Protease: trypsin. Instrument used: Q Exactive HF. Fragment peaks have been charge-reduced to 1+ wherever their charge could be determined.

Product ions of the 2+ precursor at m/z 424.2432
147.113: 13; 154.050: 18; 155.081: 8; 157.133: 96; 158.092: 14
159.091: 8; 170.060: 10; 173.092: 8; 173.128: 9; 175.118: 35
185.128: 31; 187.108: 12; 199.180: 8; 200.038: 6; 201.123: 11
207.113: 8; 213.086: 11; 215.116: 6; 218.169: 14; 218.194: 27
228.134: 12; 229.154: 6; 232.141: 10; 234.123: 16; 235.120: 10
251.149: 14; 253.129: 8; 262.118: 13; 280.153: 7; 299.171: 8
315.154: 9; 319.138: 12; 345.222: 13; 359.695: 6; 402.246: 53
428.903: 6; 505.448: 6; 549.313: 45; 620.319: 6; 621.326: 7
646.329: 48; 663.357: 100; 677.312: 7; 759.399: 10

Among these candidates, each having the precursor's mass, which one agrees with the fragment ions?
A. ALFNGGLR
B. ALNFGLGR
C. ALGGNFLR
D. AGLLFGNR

Option B: ALNFGLGR.

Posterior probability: 99%
Fragment matches:
| m/z | ion |
|---|---|
| 157.133 | a2+ |
| 158.092 | y1-NH3+ |
| 175.118 | y1+ |
| 185.128 | b2+ |
| 215.116 | y2-NH3+ |
| 228.134 | int(LN) |
| 232.141 | y2+ |
| 234.123 | int(NF-CO) |
| 262.118 | int(NF) |
| 299.171 | b3+ |
| 319.138 | int(NFG) |
| 345.222 | y3+ |
| 402.246 | y4+ |
| 549.313 | y5+ |
| 646.329 | y6-NH3+ |
| 663.357 | y6+ |